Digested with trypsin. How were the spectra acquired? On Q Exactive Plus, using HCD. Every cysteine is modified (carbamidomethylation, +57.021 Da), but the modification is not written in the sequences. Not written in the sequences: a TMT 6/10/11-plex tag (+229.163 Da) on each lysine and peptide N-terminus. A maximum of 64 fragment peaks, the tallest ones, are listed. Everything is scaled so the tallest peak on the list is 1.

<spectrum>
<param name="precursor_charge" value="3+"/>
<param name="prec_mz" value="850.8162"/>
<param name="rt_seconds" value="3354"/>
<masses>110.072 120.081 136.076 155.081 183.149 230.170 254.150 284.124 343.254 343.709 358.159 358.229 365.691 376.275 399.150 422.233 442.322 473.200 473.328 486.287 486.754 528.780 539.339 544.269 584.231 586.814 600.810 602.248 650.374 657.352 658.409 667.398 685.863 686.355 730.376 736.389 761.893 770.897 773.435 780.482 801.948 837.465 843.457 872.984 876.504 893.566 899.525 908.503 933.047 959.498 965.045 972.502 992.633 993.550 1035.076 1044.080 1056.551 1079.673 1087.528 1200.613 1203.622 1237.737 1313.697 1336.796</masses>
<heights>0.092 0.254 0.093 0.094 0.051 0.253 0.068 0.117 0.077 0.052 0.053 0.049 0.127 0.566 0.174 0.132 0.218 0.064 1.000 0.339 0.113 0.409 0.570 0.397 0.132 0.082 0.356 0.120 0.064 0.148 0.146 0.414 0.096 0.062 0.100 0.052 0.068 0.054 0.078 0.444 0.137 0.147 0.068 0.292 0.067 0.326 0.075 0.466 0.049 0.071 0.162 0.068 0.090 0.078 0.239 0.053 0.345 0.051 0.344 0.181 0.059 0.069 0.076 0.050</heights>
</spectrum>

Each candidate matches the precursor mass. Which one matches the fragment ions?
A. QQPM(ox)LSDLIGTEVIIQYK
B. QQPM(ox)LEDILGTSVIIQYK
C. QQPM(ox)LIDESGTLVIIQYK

QQPM(ox)LEDILGTSVIIQYK, candidate B. Matched b and y ions by option: 10 for A, 16 for B and 11 for C.

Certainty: 99%
Annotated peaks:
136.076: immonium Y
230.170: cleaved tag
358.159: int LED
358.229: b1
376.275: y1
486.287: b2
539.339: y2
602.248: int PM(ox)LED
650.374: y3-NH3
667.398: y3
730.376: b4
780.482: y4
843.457: b5
893.566: y5
908.503: b6-CH4SO
972.502: b6
992.633: y6
1079.673: y7
1087.528: b7
1200.613: b8
1237.737: y9
1313.697: b9